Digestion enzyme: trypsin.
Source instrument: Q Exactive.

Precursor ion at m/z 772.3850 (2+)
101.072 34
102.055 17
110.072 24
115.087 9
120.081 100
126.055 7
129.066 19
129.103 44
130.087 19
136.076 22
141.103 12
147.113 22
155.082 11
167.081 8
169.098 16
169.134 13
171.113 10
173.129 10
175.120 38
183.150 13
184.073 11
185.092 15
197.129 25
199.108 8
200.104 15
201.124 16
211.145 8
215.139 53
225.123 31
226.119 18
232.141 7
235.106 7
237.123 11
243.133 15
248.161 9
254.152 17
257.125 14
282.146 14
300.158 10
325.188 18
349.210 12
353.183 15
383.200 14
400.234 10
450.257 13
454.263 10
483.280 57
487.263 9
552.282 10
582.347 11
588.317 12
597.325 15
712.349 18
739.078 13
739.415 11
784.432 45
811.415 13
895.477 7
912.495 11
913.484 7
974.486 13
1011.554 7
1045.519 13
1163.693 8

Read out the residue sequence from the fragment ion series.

With a charge of 2+, the precursor at m/z 772.3850 amounts to 1542.755 Da as a neutral molecule.

Reading the y ions from the C-terminus, with water plus a proton (19.018) as the start:
y1 147.113: +128.095 = K
y2 248.161: +101.048 = T
y3 349.210: +101.049 = T
y4 450.257: +101.047 = T
y5 597.325: +147.068 = F
y6 712.349: +115.024 = D
y7 811.415: +99.066 = V
y8 974.486: +163.071 = Y
y9 1045.519: +71.033 = A
The last y ion falls 498.24 short of MH+, which corresponds to a gap, not read here

b ladder, starting at 1.007 for a proton, read from the N-terminus:
b2 243.133: +242.126 = a gap consistent with E + L/I, or K + N
b3 300.158: +57.025 = G

The complement of y 1045.519 lies 199.09 from b 300.158: a gap consistent with A + Q

Together the steps give [242.126]G[199.09]AYVDFTTTK, with each open stretch written as its mass.

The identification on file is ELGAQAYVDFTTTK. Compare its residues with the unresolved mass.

242.126: EL, 242.127 by calculation
199.09: AQ, 199.096 by calculation
Its calculated mass is 1542.757 Da, and the precursor gives 1542.755.

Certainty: 0.99
Peak labels: 101.072 [imm(Q)], 102.055 [a1], 120.081 [imm(F)], 129.103 [y1-H2O], 130.087 [y1-NH3], 136.076 [imm(Y)], 147.113 [y1], 215.139 [a2], 225.123 [b2-H2O], 243.133 [b2], 248.161 [y2], 257.125 [internal GAQ], 282.146 [b3-H2O], 300.158 [b3], 349.210 [y3], 353.183 [b4-H2O], 450.257 [y4], 552.282 [b6-H2O], 597.325 [y5], 712.349 [y6], 811.415 [y7], 974.486 [y8], 1045.519 [y9]